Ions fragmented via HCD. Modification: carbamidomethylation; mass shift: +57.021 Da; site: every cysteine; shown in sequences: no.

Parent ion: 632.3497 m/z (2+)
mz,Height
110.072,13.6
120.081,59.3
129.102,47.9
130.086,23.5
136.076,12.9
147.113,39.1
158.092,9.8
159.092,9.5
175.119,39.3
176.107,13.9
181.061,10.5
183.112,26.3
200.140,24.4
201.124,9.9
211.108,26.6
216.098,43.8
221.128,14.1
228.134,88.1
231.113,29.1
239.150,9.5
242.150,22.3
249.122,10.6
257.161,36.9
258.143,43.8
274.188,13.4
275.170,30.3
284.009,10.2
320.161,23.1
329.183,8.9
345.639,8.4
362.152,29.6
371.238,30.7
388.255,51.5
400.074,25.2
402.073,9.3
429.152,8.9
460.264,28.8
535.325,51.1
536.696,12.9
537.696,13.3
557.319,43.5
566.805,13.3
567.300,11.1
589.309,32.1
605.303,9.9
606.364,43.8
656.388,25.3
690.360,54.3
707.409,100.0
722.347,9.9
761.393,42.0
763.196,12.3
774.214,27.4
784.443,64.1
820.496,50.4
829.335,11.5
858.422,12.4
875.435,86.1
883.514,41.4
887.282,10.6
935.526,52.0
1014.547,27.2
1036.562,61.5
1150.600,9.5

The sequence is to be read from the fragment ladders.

The precursor appears at m/z 632.3497 with charge 2+; its neutral mass is 1262.685 Da.

y series, read from the C-terminus, starting from water plus a proton (19.018):
y1 147.113: +128.095 = K
y2 275.170: +128.057 = Q
y3 388.255: +113.085 = L/I
y4 535.325: +147.070 = F
y5 606.364: +71.039 = A
y6 707.409: +101.045 = T
y7 820.496: +113.087 = L/I
y8 935.526: +115.030 = D
y9 1036.562: +101.036 = T
y10 1150.600: +114.038 = N
Gap from the last y ion to MH+: 113.09 = L/I

The b series goes from the N-terminus, and its starting value is a proton (1.007):
b2 228.134: +227.127 = perhaps A + R, or L/I + N, or Q + V (order unknown)
b3 329.183: +101.049 = T

The matched peptide reads LNTDLTAFLQK and has a calculated mass of 1262.687 Da. Note that the steps do not separate L from I.

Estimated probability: 99%
Interpreted peaks: 120.08 is immonium F | 129.10 is y1-H2O | 130.09 is y1-NH3 | 147.11 is y1 | 200.14 is a2 | 211.11 is b2-NH3 | 216.10 is int(NT) | 228.13 is b2 | 242.15 is int(LQ) | 257.16 is y2-H2O | 258.14 is y2-NH3 | 275.17 is y2 | 320.16 is int(TAF) | 329.18 is b3 | 388.26 is y3 | 535.33 is y4 | 566.81 is y10-H2O++ | 567.30 is y10-NH3++ | 606.36 is y5 | 707.41 is y6 | 820.50 is y7 | 858.42 is b8-H2O | 935.53 is y8 | 1036.56 is y9 | 1150.60 is y10